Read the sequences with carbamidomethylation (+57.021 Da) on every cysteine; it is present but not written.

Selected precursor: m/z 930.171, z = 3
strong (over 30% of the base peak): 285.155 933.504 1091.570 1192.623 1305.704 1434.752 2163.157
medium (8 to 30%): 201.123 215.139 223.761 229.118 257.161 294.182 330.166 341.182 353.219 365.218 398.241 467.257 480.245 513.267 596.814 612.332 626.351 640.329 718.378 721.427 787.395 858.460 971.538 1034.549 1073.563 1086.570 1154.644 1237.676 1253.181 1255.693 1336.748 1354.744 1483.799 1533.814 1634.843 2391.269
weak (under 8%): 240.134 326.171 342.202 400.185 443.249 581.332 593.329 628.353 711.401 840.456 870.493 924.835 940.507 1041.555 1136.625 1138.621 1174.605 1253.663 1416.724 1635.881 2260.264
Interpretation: GNILDIGKETITVEITGTPDKIDAFK (near certain)
Modifications: none
Chemical formula: C124H206N30O42
Calculated monoisotopic mass: 2787.4906 Da
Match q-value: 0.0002
Residues the ladder does not order: G1-I3, G7-E9, P19-D20, F25-K26
Fragment matches: 201.123 = TV internal, 215.139 = TI internal, 229.118 = LD internal, 257.161 = a3, 285.155 = b3, 294.182 = y2, 330.166 = TVE internal, 341.182 = PDK internal, 342.202 = ILD internal, 365.218 = y3, 398.241 = b4, 443.249 = ITVE internal, 467.257 = y8++, 480.245 = y4, 513.267 = b5, 593.329 = y5, 596.814 = y11++, 626.351 = b6, 628.353 = b12++, 640.329 = PDKIDA internal, 721.427 = y6, 840.456 = b16-H2O++, 933.504 = y8, 940.507 = b9, 1034.549 = y9, 1041.555 = b10, 1073.563 = y10-H2O, 1091.570 = y10, 1136.625 = b11-H2O, 1138.621 = y21++, 1154.644 = b11, 1174.605 = y11-H2O, 1192.623 = y11, 1237.676 = b12-H2O, 1255.693 = b12, 1305.704 = y12, 1336.748 = b13-H2O, 1354.744 = b13, 1416.724 = y13-H2O, 1434.752 = y13, 1483.799 = b14, 1533.814 = y14, 2163.157 = y20, 2391.269 = y22

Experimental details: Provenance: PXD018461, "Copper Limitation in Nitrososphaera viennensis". Taxon: Nitrososphaera viennensis EN76. Sample details: strain: EN76; material: cells; treatment: copper limitation (TETA chelator); time: 13 days; extract: TRIzol protein extract. Cleavage enzyme: trypsin. Instrument of acquisition: Q Exactive Plus. The peak lists were processed by MaxQuant, which moves fragments of known charge to their 1+ m/z.